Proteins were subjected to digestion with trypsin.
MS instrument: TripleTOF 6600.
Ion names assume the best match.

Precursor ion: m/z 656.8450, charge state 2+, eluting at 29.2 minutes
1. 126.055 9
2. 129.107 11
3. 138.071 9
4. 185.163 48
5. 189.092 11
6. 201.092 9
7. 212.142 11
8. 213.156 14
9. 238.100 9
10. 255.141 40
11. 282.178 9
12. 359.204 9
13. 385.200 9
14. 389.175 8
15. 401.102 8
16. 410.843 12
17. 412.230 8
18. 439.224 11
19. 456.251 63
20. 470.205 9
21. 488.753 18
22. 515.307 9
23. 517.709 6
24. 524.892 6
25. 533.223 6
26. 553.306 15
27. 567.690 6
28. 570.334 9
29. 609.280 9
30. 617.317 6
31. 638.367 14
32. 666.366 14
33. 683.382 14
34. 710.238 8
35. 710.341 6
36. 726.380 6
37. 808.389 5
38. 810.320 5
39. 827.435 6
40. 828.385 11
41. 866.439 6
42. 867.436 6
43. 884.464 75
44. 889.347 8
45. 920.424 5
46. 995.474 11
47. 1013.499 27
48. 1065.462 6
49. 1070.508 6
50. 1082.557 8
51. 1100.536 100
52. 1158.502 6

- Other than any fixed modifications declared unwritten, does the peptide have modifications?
  No modifications to list.

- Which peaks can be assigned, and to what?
  359.204 y_3 +SPR
456.251 y_4 +P
683.382 y_6 +NI
827.435 y_8 +GS
884.464 y_9 +G
1013.499 y_10 +E
1100.536 y_11 +S
213.156 b_2 +VI
255.141 y_2-NH3
439.224 y_4-NH3
666.366 y_6-NH3
866.439 y_9-H2O
867.436 y_9-NH3
995.474 y_10-H2O
282.178 b_3-H2O
185.163 a_2

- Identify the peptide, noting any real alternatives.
  VISEGGSNIPSPR 99%

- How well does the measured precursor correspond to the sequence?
  The computed m/z is 656.8464; the error is therefore -2.2 ppm.